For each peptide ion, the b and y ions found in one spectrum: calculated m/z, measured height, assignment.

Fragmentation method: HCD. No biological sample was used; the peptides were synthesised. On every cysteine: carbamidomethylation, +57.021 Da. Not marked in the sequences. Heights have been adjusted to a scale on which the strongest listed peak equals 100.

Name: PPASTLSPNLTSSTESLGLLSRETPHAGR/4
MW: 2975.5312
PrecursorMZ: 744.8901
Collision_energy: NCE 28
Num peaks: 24
175.119 21 y1+
266.150 7 b3+
454.230 5 b5+
537.289 6 y5+
567.314 12 b6+
575.308 12 y16+++
604.318 7 y17+++
638.337 8 y6+
647.355 47 y12++
654.346 50 b7+
703.897 16 y13++
747.413 53 y14++
767.379 9 y7+
811.934 49 y15++
862.458 47 y16++
865.441 76 b9+
905.974 56 y17++
923.481 7 y8+
949.490 100 y18++
960.500 13 y28+++
978.525 24 b10+
1000.014 56 y19++
1056.556 13 y20++
1079.573 8 b11+

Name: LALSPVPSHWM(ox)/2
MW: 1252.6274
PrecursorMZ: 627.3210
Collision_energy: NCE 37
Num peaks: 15
166.053 3 y1+
185.128 54 b2+
298.213 10 b3+
337.142 4 y5++
352.133 12 y2+
385.245 6 b4+
435.202 2 y7++
489.191 20 y3+
576.224 5 y4+
673.276 100 y5+
772.345 7 y6+
869.397 23 y7+
956.429 12 y8+
1069.514 1 y9+
1140.551 1 y10+

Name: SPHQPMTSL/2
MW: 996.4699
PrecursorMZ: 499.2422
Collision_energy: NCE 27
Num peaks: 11
110.071 6 Imm-H
132.102 58 y1+
219.134 100 y2+
320.182 13 y3+
390.179 10 b7++
450.210 24 b4+
547.262 7 b5+
548.275 12 y5+
678.303 35 b6+
779.350 30 b7+
866.383 45 b8+

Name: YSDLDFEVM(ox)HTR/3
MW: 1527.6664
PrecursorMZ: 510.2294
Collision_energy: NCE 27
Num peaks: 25
175.119 5 y1+
207.116 1 y3++
251.103 27 b2+
276.167 11 y2+
280.634 2 y4++
330.168 6 y5++
366.130 12 b3+
394.690 4 y6++
413.226 14 y3+
468.224 33 y7++
479.214 1 b4+
525.737 41 y8++
560.261 19 y4+
582.279 34 y9++
594.241 3 b5+
639.793 76 y10++
659.329 19 y5+
683.309 100 y11++
741.309 1 b6+
788.372 14 y6+
870.352 1 b7+
935.440 9 y7+
969.420 1 b8+
1050.467 9 y8+
1163.551 1 y9+

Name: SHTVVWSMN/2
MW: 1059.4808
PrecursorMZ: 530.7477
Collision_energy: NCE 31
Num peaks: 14
133.061 100 y1+
225.098 14 b2+
264.101 24 y2+
326.146 13 b3+
351.133 4 y3+
355.685 1 b6++
399.201 1 b7++
425.214 24 b4+
524.283 40 b5+
537.213 3 y4+
636.281 1 y5+
710.362 11 b6+
797.394 25 b7+
928.435 5 b8+